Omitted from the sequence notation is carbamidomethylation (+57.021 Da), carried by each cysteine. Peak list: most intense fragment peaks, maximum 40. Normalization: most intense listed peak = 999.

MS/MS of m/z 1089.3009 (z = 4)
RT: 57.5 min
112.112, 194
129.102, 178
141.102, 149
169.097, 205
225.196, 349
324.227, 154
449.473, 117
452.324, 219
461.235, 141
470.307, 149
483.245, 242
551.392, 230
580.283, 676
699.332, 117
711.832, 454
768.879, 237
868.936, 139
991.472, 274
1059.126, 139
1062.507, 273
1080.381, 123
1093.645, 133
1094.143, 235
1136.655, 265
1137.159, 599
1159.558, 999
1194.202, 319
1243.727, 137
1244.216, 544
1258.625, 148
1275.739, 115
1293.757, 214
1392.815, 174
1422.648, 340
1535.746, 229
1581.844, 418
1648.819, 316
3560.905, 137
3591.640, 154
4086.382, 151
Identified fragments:
461.235  y4
991.472  y9
1062.507  y10
1159.558  y11
580.283  y11++
1258.625  y12
1581.844  y15
483.245  b4
1422.648  b12
711.832  b12++
1535.746  b13
1648.819  b14
129.102  y1-H2O
112.112  a1
225.196  a2
141.102  internal PA-CO
169.097  internal PA
324.227  internal PLL
452.324  internal KPLL
Possible identities:
* (+26)-ILDDLSPHDQFDLISFSSEATTWKPLLVPASTENVNEAK - 30%
Measured neutral mass: 4353.174 Da

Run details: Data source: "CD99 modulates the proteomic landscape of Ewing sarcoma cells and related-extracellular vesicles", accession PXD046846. Biological source: Homo sapiens. Conditions of this sample: strain: TC-71; material: extracellular vesicles from cell culture medium; health: Ewing sarcoma; medium: IMDM with 10% vesicle-depleted fetal bovine serum; time: 24 h conditioning; extract: RIPA lysate, tryptic digest. Cleaved with trypsin. MS/MS acquired on Q Exactive.